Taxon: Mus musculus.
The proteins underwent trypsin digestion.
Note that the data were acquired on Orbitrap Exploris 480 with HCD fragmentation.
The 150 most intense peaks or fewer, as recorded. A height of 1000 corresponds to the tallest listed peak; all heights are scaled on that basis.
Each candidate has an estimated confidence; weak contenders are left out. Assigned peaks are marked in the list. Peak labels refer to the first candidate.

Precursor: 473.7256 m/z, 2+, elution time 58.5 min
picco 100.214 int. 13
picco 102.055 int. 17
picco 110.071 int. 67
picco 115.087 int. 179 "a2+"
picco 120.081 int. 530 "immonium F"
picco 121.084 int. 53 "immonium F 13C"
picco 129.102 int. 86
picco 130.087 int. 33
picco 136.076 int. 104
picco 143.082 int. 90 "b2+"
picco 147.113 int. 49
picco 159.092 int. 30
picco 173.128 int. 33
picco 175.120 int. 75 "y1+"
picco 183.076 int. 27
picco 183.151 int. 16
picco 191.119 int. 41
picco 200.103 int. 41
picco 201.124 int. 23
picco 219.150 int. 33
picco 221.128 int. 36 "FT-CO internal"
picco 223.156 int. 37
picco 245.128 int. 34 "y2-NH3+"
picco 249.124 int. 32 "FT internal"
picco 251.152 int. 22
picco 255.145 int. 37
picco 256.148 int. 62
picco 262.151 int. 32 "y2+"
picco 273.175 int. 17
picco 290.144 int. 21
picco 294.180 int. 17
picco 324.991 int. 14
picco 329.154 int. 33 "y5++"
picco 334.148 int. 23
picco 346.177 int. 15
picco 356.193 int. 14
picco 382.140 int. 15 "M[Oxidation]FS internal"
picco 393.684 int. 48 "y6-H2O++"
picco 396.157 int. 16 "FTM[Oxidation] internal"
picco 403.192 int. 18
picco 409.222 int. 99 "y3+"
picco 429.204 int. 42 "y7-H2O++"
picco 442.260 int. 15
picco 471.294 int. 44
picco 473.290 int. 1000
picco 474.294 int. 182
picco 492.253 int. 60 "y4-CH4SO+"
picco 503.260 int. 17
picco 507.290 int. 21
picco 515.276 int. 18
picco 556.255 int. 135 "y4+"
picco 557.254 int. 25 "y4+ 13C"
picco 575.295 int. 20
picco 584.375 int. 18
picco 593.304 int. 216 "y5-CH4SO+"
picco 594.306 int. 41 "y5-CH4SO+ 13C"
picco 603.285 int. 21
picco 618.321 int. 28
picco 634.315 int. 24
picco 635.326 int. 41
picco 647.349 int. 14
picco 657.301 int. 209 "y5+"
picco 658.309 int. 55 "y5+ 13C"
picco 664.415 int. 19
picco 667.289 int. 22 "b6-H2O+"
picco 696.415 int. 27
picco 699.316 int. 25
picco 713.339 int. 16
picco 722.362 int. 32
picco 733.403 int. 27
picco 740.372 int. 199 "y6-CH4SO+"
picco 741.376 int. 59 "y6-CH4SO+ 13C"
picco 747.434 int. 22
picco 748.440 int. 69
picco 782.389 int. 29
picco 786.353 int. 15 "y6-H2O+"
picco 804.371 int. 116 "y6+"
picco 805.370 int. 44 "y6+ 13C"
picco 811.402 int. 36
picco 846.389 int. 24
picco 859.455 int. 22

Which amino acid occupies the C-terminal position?
Arginine, i.e. R.

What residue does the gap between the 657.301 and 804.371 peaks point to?
Taking the difference yields 147.070, in agreement with phenylalanine (F), residue mass 147.068.

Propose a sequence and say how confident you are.
AAFTM[Oxidation]FSR
How sure: 0.99

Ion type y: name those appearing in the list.
y1, y2, y3, y4, y5 and y6.

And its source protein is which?
Lysosomal protective protein (Ctsa, P16675), residues 460 to 467.

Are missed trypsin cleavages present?
No missed sites.

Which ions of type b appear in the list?
b2.